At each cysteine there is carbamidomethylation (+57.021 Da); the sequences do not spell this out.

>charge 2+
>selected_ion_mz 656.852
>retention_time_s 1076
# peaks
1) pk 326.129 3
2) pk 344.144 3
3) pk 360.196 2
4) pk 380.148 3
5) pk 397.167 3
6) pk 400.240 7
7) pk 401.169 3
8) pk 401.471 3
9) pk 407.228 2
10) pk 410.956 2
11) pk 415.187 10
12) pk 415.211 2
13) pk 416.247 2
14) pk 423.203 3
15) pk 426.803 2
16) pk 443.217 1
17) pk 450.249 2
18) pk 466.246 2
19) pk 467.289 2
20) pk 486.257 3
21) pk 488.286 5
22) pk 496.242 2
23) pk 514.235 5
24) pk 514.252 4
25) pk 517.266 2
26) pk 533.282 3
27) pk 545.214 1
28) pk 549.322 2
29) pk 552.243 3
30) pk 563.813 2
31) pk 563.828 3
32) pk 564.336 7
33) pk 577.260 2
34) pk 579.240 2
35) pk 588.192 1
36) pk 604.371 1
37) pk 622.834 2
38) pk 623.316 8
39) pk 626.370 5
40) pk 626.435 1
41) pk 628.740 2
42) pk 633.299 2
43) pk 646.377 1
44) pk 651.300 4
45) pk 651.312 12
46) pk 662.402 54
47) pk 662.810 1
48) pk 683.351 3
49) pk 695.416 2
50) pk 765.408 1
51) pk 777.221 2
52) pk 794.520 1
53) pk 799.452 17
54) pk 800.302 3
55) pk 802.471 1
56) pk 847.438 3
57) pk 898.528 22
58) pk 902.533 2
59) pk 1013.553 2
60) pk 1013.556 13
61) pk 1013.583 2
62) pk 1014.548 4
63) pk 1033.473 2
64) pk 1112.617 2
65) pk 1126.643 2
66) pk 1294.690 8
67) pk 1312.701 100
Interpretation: ADLDVHPVYKR (99%)
PTMs: none
Calculated mass: 1311.6935 Da
Share of listed intensity explained: 66%
Bond coverage: 6 of 10
Protein match: Carbamoyl phosphate synthase large chain (carB, Q57C24)
Organism: Brucella abortus
Neutral mass: 1311.689 Da
Residues whose order the peaks leave open: A1-D2, P7-V8, Y9-R11
Assignments: [(1312.70, "precursor"), (662.40, "y5"), (898.53, "y7"), (799.45, "y6"), (651.31, "b6"), (415.19, "b4"), (623.32, "a6"), (488.29, "int PVYK"), (514.25, "b5"), (847.44, "b8"), (397.17, "b4-H2O"), (486.26, "a5"), (563.83, "y9^2"), (344.14, "int DLD"), (496.24, "b5-H2O"), (415.21, "b8-H2O^2"), (1126.64, "y9"), (1013.55, "y8"), (633.30, "b6-H2O"), (443.22, "int DLDV")]

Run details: organism=Brucella abortus. Protein cleavage by trypsin. MS used: timsTOF Pro.